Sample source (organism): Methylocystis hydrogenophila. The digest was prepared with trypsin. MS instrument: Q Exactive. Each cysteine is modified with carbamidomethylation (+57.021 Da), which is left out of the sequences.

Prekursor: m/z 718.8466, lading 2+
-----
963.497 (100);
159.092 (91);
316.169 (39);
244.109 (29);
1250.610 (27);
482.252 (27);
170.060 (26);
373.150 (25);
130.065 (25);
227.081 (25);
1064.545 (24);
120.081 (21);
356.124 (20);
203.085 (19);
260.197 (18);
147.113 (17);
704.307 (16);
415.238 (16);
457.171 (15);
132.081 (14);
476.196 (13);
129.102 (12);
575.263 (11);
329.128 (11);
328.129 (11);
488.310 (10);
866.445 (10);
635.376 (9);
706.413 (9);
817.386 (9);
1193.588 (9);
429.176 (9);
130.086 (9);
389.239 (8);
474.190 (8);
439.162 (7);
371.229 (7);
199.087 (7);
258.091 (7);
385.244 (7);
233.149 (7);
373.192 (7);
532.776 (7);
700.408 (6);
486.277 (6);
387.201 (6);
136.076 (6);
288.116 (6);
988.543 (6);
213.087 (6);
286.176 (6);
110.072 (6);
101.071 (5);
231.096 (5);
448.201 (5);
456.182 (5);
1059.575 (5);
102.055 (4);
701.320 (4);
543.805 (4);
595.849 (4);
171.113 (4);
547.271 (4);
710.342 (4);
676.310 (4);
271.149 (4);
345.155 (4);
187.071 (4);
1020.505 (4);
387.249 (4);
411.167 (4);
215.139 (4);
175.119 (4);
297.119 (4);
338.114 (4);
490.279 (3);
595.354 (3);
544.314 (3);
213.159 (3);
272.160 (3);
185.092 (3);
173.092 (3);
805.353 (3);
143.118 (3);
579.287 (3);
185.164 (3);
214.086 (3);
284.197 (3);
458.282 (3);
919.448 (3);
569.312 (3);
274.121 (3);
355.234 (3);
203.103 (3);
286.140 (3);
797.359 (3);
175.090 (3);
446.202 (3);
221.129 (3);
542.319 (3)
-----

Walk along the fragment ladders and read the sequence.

The precursor at m/z 718.8466, charge 2+, has a neutral mass of 1435.679 Da.

y fragments, read from the C-terminus, starting with one water and one proton (19.018):
y1 147.113: +128.095 = K
y2 260.197: +113.084 = L/I
y3 389.239: +129.042 = E
y4 488.310: +99.071 = V
y5 635.376: +147.066 = F
y6 706.413: +71.037 = A
y7 866.445: +160.032 = C(+57.02)
y8 963.497: +97.052 = P
y9 1064.545: +101.048 = T
y10 1193.588: +129.043 = E
y11 1250.610: +57.022 = G
Interval from the last y ion to the full peptide (MH+): 186.08 = W

The b series is read from the N-terminus and starts from a proton (1.007):
b2 244.109: +243.102 = a gap consistent with D + Q, or E + N, or G + W
b3 373.150: +129.041 = E

The peptide that matches is WGETPCAFVELK, with a calculated mass of 1435.681 Da. These steps cannot tell L from I.

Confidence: very strong, 99%
Peak labels:
147.113  y1
260.197  y2
389.239  y3
488.310  y4
635.376  y5
706.413  y6
866.445  y7
963.497  y8
482.252  y8^2
1064.545  y9
532.776  y9^2
1193.588  y10
1250.610  y11
244.109  b2
373.150  b3
129.102  y1-18
130.086  y1-17
371.229  y3-18
345.155  a3
187.071  internal GE
203.103  internal ET-28
213.087  internal ET-18
231.096  internal ET
258.091  internal PC
329.128  internal PCA
476.196  internal PCAF
575.263  internal PCAFV
704.307  internal PCAFVE
102.055  immonium E
120.081  immonium F
159.092  immonium W